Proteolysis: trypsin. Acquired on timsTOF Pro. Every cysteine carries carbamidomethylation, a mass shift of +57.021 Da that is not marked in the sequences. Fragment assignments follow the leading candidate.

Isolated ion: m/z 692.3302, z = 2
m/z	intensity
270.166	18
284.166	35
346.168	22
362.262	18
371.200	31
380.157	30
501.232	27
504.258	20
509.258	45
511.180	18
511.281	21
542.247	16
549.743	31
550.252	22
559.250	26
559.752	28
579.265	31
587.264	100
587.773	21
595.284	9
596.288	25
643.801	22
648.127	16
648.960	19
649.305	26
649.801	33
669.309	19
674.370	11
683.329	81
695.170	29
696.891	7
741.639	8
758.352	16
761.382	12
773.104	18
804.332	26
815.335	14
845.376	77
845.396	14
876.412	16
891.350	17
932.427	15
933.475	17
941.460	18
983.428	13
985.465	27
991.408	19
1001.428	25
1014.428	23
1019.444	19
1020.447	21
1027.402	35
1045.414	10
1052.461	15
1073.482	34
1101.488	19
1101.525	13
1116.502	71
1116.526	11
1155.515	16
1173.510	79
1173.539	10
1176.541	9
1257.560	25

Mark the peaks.
  284.166 y2
  371.200 y3
  595.284 y5
  758.352 y6
  845.396 y7
  932.427 y8
  1019.444 y9
  1116.502 y10
  1173.539 y11
  587.264 y11 2+
  643.801 y12 2+
  876.412 b9
  1001.428 y9-H2O
  501.232 y9-H2O 2+
  549.743 y10-H2O 2+
  550.252 y10-NH3 2+
  1155.515 y11-H2O
  683.329 p-H2O 2+
  1020.447 y9 isotope

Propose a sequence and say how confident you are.
1) PIGPSSSYSHSHK [99%]

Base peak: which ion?
Peak m/z 587.264 -> y11 2+: the last 11 residues (GPSSSYSHSHK), charge 2+.

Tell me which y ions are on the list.
y2, y3, y5, y6, y7, y8, y9, y10, y11 and y12.